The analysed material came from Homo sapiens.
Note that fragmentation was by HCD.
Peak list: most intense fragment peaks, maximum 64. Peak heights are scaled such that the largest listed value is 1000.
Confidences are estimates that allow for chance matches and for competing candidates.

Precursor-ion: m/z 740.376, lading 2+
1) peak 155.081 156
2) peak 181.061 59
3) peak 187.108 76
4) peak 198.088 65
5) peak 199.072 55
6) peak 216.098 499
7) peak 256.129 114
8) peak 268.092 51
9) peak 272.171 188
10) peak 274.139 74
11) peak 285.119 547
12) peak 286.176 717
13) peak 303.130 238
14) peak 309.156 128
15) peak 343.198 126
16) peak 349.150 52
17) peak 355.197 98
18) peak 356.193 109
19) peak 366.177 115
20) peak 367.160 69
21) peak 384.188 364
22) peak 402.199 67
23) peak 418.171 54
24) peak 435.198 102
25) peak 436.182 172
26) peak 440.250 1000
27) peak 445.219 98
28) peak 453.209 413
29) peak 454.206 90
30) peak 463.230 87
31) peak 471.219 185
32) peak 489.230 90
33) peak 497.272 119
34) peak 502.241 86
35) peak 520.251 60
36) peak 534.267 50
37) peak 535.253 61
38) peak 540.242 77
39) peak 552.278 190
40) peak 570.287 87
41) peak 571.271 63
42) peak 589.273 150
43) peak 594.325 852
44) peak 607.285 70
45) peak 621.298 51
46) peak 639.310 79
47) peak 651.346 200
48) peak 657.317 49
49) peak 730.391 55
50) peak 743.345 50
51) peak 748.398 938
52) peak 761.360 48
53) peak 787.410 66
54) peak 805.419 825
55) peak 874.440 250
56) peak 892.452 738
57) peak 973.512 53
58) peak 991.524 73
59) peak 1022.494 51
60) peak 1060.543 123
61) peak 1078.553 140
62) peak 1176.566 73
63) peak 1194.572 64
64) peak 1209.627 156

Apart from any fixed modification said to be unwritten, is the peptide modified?
No, none to report.

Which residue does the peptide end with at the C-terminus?
Leucine or isoleucine, symbol L/I.

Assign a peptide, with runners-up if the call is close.
SQSVSVSGPGPGPGPGL
Certainty: confident

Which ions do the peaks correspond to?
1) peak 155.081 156 [internal GP]
2) peak 181.061 59 [unknown]
3) peak 187.108 76 [internal SV]
4) peak 198.088 65 [b2-H2O]
5) peak 199.072 55 [b2-NH3]
6) peak 216.098 499 [b2]
7) peak 256.129 114 [internal SVS-H2O]
8) peak 268.092 51 [unknown]
9) peak 272.171 188 [unknown]
10) peak 274.139 74 [internal SVS]
11) peak 285.119 547 [b3-H2O]
12) peak 286.176 717 [y3]
13) peak 303.130 238 [b3]
14) peak 309.156 128 [internal GPGP]
15) peak 343.198 126 [y4]
16) peak 349.150 52 [unknown]
17) peak 355.197 98 [unknown]
18) peak 356.193 109 [unknown]
19) peak 366.177 115 [unknown]
20) peak 367.160 69 [unknown]
21) peak 384.188 364 [b4-H2O]
22) peak 402.199 67 [b4]
23) peak 418.171 54 [unknown]
24) peak 435.198 102 [unknown]
25) peak 436.182 172 [unknown]
26) peak 440.250 1000 [y5]
27) peak 445.219 98 [unknown]
28) peak 453.209 413 [unknown]
29) peak 454.206 90 [unknown]
30) peak 463.230 87 [internal PGPGPG]
31) peak 471.219 185 [b5-H2O]
32) peak 489.230 90 [b5]
33) peak 497.272 119 [y6]
34) peak 502.241 86 [unknown]
35) peak 520.251 60 [unknown]
36) peak 534.267 50 [unknown]
37) peak 535.253 61 [unknown]
38) peak 540.242 77 [unknown]
39) peak 552.278 190 [unknown]
40) peak 570.287 87 [b6-H2O]
41) peak 571.271 63 [b6-NH3]
42) peak 589.273 150 [unknown]
43) peak 594.325 852 [y7]
44) peak 607.285 70 [unknown]
45) peak 621.298 51 [unknown]
46) peak 639.310 79 [unknown]
47) peak 651.346 200 [y8]
48) peak 657.317 49 [b7-H2O]
49) peak 730.391 55 [unknown]
50) peak 743.345 50 [unknown]
51) peak 748.398 938 [y9]
52) peak 761.360 48 [unknown]
53) peak 787.410 66 [unknown]
54) peak 805.419 825 [y10]
55) peak 874.440 250 [y11-H2O]
56) peak 892.452 738 [y11]
57) peak 973.512 53 [y12-H2O]
58) peak 991.524 73 [y12]
59) peak 1022.494 51 [b12-H2O]
60) peak 1060.543 123 [y13-H2O]
61) peak 1078.553 140 [y13]
62) peak 1176.566 73 [b14-H2O]
63) peak 1194.572 64 [b14]
64) peak 1209.627 156 [unknown]

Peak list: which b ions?
b2, b3, b4, b5 and b14.